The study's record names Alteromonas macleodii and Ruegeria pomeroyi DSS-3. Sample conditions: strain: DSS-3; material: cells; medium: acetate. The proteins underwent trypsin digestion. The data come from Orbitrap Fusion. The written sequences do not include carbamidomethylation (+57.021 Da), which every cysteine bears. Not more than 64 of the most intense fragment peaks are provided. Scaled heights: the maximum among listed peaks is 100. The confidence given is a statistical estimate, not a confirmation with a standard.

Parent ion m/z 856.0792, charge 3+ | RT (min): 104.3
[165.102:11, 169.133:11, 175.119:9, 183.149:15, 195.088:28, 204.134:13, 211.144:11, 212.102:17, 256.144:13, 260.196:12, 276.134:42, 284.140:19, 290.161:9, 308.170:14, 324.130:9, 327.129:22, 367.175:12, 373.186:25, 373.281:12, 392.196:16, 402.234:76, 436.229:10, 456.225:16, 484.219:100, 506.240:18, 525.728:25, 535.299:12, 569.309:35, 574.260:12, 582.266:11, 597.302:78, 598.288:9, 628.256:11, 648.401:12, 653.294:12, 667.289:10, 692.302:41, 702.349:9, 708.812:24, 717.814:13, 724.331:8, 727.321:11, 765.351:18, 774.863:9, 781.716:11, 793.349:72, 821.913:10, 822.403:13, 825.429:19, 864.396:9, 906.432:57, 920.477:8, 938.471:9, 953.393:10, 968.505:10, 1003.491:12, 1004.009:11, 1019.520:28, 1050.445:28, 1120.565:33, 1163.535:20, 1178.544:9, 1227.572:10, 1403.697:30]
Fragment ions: {"204.134": "y2 +GK", "392.196": "y4 +GM", "506.240": "y5 +N", "692.302": "y7 +GE", "793.349": "y8 +T", "906.432": "y9 +I", "1019.520": "y10 +I", "1120.565": "y11 +T", "1403.697": "y13 +PW", "702.349": "y13^2", "1178.544": "y22^2", "211.144": "b2 +IP", "1163.535": "b11", "582.266": "b11^2", "822.403": "b8-18", "765.351": "b14-18^2", "183.149": "a2", "324.130": "internal-HGE", "327.129": "internal-PND", "628.256": "internal-PNDTAE"}
Interpretation: IPNDTAEVHGEPWTIITGENGMGK (prob. 90%)
PTMs: none
Monoisotopic mass: 2565.2170 Da
Mass error: -0.5 ppm
Intensity explained: 35%
Bonds covered: 10 of 23
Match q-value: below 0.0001
Taxon: Ruegeria pomeroyi
Precursor neutral mass: 2565.216 Da
Likely also present: HGIQVLSPQVGDRFDPQMHEAMFEAPVPGTK (4+), giving b2 195.088, b3 308.170, y4 402.234, b4 436.229, b5 535.299